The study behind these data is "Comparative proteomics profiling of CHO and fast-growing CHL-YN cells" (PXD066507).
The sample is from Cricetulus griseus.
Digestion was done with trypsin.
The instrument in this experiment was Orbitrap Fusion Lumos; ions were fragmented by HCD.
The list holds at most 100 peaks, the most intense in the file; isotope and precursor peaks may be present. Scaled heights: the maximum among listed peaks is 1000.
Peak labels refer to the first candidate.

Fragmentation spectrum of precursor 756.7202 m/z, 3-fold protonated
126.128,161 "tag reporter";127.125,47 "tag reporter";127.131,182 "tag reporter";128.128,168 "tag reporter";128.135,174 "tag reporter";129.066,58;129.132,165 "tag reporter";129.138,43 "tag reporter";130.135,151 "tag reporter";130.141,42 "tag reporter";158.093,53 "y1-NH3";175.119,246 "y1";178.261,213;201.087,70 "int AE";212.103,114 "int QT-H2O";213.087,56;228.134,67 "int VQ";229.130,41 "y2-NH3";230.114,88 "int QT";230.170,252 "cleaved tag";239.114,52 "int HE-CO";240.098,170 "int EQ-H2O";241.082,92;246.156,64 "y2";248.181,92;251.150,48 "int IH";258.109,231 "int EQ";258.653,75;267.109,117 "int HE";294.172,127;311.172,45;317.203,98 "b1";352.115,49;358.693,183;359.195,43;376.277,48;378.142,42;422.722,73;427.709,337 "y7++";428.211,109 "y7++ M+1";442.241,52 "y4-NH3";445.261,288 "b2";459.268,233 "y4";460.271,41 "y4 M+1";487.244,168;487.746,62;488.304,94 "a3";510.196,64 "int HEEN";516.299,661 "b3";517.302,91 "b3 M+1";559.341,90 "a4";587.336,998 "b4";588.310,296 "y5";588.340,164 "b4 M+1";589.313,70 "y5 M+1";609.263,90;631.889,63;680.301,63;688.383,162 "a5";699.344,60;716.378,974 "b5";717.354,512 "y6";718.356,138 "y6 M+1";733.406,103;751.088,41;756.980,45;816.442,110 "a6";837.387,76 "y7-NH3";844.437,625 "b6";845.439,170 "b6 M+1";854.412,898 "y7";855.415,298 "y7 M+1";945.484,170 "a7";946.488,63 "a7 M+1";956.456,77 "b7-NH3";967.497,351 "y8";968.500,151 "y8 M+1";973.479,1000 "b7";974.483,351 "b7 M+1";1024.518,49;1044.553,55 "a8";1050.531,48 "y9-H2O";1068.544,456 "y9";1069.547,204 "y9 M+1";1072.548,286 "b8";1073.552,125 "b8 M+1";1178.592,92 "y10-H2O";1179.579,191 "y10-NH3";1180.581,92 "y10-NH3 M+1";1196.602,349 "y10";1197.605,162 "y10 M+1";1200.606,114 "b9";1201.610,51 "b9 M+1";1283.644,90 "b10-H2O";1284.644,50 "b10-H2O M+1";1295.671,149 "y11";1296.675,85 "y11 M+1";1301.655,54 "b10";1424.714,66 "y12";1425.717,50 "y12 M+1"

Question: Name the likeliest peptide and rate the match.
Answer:
1. [TMT6plex]-SQAAEQEVQTIHEENVAR - 99%

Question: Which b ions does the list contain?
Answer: b1, b2, b3, b4, b5, b6, b7, b8, b9 and b10.

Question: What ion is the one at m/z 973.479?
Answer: The annotation at m/z 973.479 is b7, which stands for the first 7 residues (SQAAEQE), charge 1+.

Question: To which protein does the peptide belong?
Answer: RNA polymerase II associated protein 1 (Rpap1, A0A8C2M462), residues 217 to 234; the same sequence is also encoded elsewhere (other genes: 1).